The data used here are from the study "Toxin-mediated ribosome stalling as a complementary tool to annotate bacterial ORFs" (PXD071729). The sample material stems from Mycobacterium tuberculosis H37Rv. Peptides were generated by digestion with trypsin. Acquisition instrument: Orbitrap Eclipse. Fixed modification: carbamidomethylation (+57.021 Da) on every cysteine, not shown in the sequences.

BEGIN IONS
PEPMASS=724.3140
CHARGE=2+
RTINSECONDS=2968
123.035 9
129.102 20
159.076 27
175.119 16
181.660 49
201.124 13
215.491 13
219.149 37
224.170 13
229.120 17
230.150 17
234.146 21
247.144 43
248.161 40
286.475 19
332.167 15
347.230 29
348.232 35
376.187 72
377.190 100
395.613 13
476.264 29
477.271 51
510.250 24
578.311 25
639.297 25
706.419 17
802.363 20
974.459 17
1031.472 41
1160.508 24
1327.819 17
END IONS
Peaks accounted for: 234.146 y2, 510.250 y4, 639.297 y5, 802.363 y6, 974.459 y8, 1031.472 y9, 1160.508 y10, 159.076 b2, 129.102 y1-H2O
Possible identities:
1) TGEEGATYEFESK: 0.99
Modifications: none | Formula: C62H90N14O26 | Monoisotopic mass: 1446.6151 Da | Bonds covered: 8 of 12 | Source protein: Elongation factor G (fusA, P9WNM7) | Location: 523-535 | Protein's organism: Mycobacterium tuberculosis | Measured neutral mass: 1446.613 Da